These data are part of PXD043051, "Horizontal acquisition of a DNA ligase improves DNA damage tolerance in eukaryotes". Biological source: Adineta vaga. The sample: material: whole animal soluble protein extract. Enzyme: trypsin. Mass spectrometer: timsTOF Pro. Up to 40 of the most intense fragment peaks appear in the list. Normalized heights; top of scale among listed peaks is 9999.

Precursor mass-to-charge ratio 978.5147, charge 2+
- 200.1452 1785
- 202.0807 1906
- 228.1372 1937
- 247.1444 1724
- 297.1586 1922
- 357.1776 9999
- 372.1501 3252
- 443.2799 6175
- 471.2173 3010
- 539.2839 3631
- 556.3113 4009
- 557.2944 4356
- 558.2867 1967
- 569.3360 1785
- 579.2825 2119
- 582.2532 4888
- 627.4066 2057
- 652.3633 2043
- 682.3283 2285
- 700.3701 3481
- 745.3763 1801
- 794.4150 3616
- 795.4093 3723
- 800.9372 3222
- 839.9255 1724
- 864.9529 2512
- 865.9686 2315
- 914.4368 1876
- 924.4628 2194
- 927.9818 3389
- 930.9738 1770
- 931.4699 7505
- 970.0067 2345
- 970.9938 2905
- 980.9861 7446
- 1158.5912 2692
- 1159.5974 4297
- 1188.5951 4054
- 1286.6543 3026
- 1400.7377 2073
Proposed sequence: NLELSIQNIHIVYEDR
Probability: 0.99
Modifications: none; Molecular formula: C86H138N24O28; Calculated monoisotopic mass: 1955.0112 Da; Precursor mass error: +1.8 ppm; Matched intensity: 42%; Cleavages seen: 8 of 15; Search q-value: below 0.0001; Observed mass: 1955.015 Da
Interpreted peaks: y4 582.2532 | y6 794.4150 | y7 931.4699 | y9 1158.5912 | y10 1286.6543 | y11++ 700.3701 | y14++ 864.9529 | b2 228.1372 | b3 357.1776 | b5 557.2944 | y7-NH3 914.4368 | b5-H2O 539.2839 | b6-H2O 652.3633 | precursor-NH3++ 970.0067